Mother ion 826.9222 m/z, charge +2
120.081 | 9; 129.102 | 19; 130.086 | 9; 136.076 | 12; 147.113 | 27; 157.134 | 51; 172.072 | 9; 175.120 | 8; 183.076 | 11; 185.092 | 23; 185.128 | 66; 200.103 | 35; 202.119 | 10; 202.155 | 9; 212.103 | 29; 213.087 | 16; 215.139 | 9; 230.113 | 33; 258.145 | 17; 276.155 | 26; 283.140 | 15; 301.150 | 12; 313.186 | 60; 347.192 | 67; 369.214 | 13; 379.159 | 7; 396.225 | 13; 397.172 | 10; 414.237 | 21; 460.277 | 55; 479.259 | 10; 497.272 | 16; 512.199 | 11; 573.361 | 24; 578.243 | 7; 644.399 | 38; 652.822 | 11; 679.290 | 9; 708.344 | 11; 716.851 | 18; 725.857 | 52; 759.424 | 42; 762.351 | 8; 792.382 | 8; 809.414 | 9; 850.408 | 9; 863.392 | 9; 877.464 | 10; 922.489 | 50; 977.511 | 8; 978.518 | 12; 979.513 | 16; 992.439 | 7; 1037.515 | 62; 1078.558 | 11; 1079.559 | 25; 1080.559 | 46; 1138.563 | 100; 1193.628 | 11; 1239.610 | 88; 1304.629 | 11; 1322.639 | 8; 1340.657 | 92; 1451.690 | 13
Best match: LAQTTTDYDALLAEK
Confidence: 99%
Modifications: none | Error: -0.4 ppm | Explained intensity: 74% | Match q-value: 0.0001 | Species: Giardia intestinalis | Observed mass: 1651.830 Da | Residues whose order the peaks leave open: L1-A2
Peak identities: y1 at 147.113, y2 at 276.155, y3 at 347.192, y4 at 460.277, y5 at 573.361, y6 at 644.399, y7 at 759.424, y8 at 922.489, y9 at 1037.515, y10 at 1138.563, y11 at 1239.610, y12 at 1340.657, b2 at 185.128, b3 at 313.186, b4 at 414.237, y1-H2O at 129.102, y1-NH3 at 130.086, y2-H2O at 258.145, y12-H2O at 1322.639, y13-NH3 at 1451.690, y13-H2O²⁺ at 725.857, b4-H2O at 396.225, b5-H2O at 497.272, a2 at 157.134, int(AQ) at 200.103, int(QT-CO) at 202.119, int(QT-H2O) at 212.103, int(QT) at 230.113, int(AQT-H2O) at 283.140, int(AQT) at 301.150, imm(Y) at 136.076

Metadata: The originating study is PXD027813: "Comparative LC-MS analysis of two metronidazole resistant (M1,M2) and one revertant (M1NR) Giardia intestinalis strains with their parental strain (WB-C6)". Sample from Giardia lamblia ATCC 50803. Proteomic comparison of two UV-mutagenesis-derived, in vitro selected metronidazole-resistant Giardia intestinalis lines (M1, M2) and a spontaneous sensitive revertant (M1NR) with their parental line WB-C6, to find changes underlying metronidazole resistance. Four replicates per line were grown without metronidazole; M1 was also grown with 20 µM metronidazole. Trophozoites grown to 80% confluence in TYI-S-33, PBS-washed pellets lysed in octyl glucopyranoside/6 M urea, reduced, alkylated, on-filter trypsin digest; label-free 150 min C18 reversed-phase gradient on Q Exactive Plus Orbitrap. Conditions of this sample: material: trophozoite cells; medium: TYI-S-33; strain: WB-C6; genotype: parental, metronidazole sensitive. Protein cleavage by trypsin. Tandem mass spectra were obtained on Q Exactive Plus by means of HCD fragmentation.